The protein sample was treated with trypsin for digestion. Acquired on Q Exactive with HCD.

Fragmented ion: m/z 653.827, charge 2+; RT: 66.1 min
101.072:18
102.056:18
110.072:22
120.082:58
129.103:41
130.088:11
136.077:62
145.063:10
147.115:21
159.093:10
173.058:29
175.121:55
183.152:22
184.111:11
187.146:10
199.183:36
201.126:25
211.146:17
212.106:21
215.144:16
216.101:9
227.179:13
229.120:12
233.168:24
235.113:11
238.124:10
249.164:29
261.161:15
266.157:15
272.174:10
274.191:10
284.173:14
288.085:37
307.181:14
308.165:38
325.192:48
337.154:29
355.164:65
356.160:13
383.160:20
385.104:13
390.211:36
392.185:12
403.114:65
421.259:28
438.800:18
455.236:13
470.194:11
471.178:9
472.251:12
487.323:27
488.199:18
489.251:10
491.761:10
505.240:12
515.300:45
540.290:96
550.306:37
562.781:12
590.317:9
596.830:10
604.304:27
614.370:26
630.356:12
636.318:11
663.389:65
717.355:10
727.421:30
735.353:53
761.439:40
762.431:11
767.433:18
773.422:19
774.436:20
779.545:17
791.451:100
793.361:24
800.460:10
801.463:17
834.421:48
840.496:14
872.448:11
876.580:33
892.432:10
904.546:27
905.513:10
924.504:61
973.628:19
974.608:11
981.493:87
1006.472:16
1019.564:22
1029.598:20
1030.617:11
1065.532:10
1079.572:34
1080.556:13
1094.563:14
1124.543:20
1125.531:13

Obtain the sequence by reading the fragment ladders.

For precursor m/z 653.827 and charge 2+: neutral mass 1305.639 Da.

Here is the y series, read from the C-terminus and starting from water plus a proton (19.018):
y1 175.121: +156.103 = R
y2 274.191: +99.070 = V
y3 421.259: +147.068 = F
y4 550.306: +129.047 = E
y5 663.389: +113.083 = L/I
y6 791.451: +128.062 = Q
y8 1019.564: +228.113 = a gap that fits D + L/I, or E + V, or M + P (order open)
What remains between the final y ion and the whole peptide (MH+)? 287.08 = a stretch of undetermined residues

b ions, from the N-terminus, starting at a proton (1.007):
b2 173.058: +172.051 = a gap that fits D + G (order open)
b3 288.085: +115.027 = D
b4 403.114: +115.029 = D

Joining the ladders at b 403.114 and y 791.451: 113.09 = L/I

That gives {172.051}DDLQLEFVR; these steps do not settle the rest. Mass does not tell L from I, so L stands for either.

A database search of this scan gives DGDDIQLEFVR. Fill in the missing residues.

DG accounts for the 172.051 gap (calc. 172.048).
Calculated mass 1305.620 Da; observed 1305.639 Da.

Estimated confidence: 0.99
Ion assignments:
101.072 → Imm-Q
102.056 → Imm-E
120.082 → Imm-F
145.063 → a2
173.058 → b2
175.121 → y1
274.191 → y2
288.085 → b3
385.104 → b4-H2O
403.114 → b4
421.259 → y3
550.306 → y4
663.389 → y5
791.451 → y6
1019.564 → y8